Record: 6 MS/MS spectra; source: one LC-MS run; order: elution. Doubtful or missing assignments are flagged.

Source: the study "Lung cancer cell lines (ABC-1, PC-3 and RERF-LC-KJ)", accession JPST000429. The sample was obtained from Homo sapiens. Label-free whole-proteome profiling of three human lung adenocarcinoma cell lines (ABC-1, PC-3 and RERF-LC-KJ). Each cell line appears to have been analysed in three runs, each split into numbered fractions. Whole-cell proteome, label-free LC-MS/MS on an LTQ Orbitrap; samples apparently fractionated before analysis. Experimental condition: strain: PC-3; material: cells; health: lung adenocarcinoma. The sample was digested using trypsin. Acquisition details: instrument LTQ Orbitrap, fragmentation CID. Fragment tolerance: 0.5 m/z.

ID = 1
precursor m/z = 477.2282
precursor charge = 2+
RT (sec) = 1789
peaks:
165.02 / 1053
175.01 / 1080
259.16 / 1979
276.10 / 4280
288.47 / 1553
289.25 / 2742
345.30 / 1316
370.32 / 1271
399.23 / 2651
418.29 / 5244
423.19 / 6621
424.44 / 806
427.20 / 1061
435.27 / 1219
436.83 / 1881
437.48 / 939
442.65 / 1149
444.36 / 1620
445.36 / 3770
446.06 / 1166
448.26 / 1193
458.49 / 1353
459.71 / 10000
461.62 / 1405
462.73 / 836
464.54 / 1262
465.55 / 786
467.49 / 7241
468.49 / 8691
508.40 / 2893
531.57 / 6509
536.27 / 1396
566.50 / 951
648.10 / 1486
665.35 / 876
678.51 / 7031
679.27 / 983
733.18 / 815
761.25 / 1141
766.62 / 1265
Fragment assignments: {"175.01": "y1 +R", "276.10": "y2 +T", "423.19": "y3 +F", "536.27": "y4 +L", "665.35": "y5 +E", "289.25": "b2 +NC[+71.0371]", "418.29": "b3 +E", "531.57": "b4 +L", "678.51": "b5 +F", "468.49": "precursor-H2O^2+"}
Likeliest peptide: NC[+71.0371]ELFTR - probable, 90%

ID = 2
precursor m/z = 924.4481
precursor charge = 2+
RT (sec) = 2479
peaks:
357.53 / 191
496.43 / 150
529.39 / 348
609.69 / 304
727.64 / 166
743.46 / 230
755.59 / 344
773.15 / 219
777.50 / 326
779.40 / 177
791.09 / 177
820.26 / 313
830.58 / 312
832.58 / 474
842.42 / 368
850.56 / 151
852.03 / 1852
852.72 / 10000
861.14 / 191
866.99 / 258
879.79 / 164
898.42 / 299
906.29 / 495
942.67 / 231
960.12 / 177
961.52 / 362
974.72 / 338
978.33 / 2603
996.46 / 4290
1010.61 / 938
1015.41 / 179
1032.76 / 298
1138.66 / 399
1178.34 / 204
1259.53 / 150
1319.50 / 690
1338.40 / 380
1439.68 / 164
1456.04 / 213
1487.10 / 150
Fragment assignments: {"529.39": "y5", "755.59": "y7 +PE", "852.72": "y8 +P", "1010.61": "y10 +SA", "1138.66": "y11 +Q", "830.58": "y15^2+", "996.46": "b9", "1319.50": "b12 +PPE", "820.26": "b7-H2O", "978.33": "b9-H2O"}
Likeliest peptide: TSM[+15.9949]C[+71.0371]SIQSAPPEPATLK - probable, 90%

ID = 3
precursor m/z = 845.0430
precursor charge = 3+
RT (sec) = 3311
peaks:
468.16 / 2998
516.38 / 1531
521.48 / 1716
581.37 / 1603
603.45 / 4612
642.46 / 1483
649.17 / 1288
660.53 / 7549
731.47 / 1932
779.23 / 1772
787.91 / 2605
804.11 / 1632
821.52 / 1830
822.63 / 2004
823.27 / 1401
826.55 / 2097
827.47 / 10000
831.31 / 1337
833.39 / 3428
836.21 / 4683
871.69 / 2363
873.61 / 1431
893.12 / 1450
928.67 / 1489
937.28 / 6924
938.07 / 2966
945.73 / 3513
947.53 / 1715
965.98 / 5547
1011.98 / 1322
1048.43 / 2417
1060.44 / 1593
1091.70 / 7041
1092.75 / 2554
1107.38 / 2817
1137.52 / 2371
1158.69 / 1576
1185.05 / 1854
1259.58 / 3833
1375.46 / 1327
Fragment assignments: {"603.45": "y6", "660.53": "y7 +G", "731.47": "y8 +A", "1259.58": "b11", "787.91": "b14^2+ +DEA", "873.61": "b17^2+ +GGG", "937.28": "b19^2+ +GA", "965.98": "b20^2+ +G", "1107.38": "b24^2+", "827.47": "y10-H2O", "779.23": "b14-H2O^2+", "836.21": "b16-H2O^2+", "893.12": "b18-H2O^2+", "928.67": "b19-H2O^2+", "642.46": "y7-H2O or a6"}
Likeliest peptide: LQEALDAEM[+15.9949]LEDEAGGGGAGPGGAC[+71.0371]K - uncertain, 60%

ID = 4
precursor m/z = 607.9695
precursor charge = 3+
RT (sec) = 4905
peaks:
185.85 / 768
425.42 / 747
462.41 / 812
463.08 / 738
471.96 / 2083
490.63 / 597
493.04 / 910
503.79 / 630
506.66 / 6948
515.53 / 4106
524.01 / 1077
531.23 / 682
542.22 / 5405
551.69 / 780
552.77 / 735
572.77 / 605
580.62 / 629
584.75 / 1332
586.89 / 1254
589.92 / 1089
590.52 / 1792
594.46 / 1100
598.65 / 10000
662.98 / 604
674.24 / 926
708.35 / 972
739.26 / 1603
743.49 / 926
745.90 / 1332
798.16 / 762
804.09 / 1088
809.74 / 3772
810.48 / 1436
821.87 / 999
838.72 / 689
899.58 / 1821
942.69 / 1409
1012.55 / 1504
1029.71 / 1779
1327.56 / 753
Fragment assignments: {"463.08": "y8^2+", "542.22": "y10^2+ +AS", "1029.71": "b9", "515.53": "b9^2+", "506.66": "y4 or y9^2+", "590.52": "y11^2+ or y5-NH3"}
Likeliest peptide: FIC[+71.0371]AHPASMSVTPVYK - outside chance, 35%

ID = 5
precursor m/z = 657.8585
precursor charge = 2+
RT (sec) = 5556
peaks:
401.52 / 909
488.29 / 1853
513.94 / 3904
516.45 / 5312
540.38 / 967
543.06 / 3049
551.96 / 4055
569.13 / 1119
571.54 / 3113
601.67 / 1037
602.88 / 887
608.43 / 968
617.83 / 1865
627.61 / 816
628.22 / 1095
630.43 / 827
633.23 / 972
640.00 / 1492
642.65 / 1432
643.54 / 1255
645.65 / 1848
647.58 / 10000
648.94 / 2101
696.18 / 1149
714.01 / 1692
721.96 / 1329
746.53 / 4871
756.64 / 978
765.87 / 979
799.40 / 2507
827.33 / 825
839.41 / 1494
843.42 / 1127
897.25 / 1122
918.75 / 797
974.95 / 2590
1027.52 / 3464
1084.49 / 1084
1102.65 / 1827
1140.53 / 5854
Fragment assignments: {"1027.52": "y10", "1140.53": "y11 or b11", "648.94": "precursor-H2O^2+"}
Likeliest peptide: C[+71.0371]LIIGAGPC[+71.0371]GLR - outside chance, 35%

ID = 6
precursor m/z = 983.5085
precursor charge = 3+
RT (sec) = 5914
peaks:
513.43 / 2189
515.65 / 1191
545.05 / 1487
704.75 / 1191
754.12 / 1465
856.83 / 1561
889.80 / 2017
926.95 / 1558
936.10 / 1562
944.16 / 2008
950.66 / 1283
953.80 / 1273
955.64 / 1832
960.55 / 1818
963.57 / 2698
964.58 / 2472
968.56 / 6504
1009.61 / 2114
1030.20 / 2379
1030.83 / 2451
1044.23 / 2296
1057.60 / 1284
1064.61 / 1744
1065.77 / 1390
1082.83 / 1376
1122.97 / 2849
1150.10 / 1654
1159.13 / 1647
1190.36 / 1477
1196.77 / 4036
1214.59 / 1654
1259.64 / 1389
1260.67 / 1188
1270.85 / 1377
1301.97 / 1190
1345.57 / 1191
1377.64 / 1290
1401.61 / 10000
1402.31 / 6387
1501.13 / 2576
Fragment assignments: {"1030.83": "b17^2+", "1122.97": "b19^2+ +AN", "1196.77": "b20^2+ +F", "1345.57": "b23^2+ +PSL", "1401.61": "b24^2+ +I"}
Likeliest peptide: IM(+15.99)LSFHEEQEVLPETFLANFPSLIK - probable, 90%